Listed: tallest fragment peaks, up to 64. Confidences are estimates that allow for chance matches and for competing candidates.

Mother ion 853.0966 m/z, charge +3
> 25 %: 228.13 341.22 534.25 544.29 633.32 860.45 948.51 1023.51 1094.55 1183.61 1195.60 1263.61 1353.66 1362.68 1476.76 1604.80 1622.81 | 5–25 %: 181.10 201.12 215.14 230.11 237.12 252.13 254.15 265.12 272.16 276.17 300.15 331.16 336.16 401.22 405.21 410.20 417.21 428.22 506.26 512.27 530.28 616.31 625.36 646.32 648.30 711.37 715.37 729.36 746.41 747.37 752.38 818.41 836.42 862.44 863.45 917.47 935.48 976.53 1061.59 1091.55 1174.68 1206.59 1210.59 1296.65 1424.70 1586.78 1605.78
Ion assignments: {"y2 +TR": 276.17, "y3 +E": 405.21, "y4 +E": 534.25, "y5 +V": 633.32, "y6 +L": 746.41, "y7 +N": 860.45, "y8 +Y": 1023.51, "y9 +A": 1094.55, "y10 +T": 1195.60, "y11 +T": 1296.65, "y12 +G": 1353.66, "y13 +A": 1424.70, "y15 +PT": 1622.81, "b3 +AVT": 272.16, "b5 +YA": 506.26, "b9": 836.42, "b10 +V": 935.48, "y15-18": 1604.80, "y15-17": 1605.78, "b3-18": 254.15, "b8-18": 747.37, "b9-18": 818.41, "b10-18": 917.47, "VT internal": 201.12, "NL internal": 228.13, "SAA internal": 230.11, "TY-28 internal": 237.12, "TY internal": 265.12, "ATSA internal": 331.16, "TYA internal": 336.16}
Shortlist:
1. AVTYATSAAVPTAGTTAYNLVEETR (0.99)
Formula: C111H177N29O40; Calculated monoisotopic mass: 2556.2708 Da; Mass error: -1.1 ppm; Matched intensity: 51%; Cleavages seen: 16 of 24; Source protein: Zinc-type alcohol dehydrogenase-like protein (SRIMR7_20335, A0ABY3Z2K5); Organism: Streptomyces rimosus; Precursor neutral mass: 2556.268 Da; Stretches of unproven order: A1-T3, Y4-A5, T6-A9, P11-T12, T24-R25

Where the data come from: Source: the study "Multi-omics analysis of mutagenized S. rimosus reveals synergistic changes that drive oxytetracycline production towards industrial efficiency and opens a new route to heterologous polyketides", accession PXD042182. In terms of species, the sample is from Streptomyces rimosus subsp. rimosus. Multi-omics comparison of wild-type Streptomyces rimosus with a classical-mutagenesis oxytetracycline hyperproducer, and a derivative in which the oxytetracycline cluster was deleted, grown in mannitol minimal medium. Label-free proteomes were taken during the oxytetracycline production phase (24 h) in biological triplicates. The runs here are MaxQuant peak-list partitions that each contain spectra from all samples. Enzymatic digestion was performed using trypsin. Instrument of acquisition: Q Exactive HF. The software merged each recognised isotope cluster into one peak at charge 1.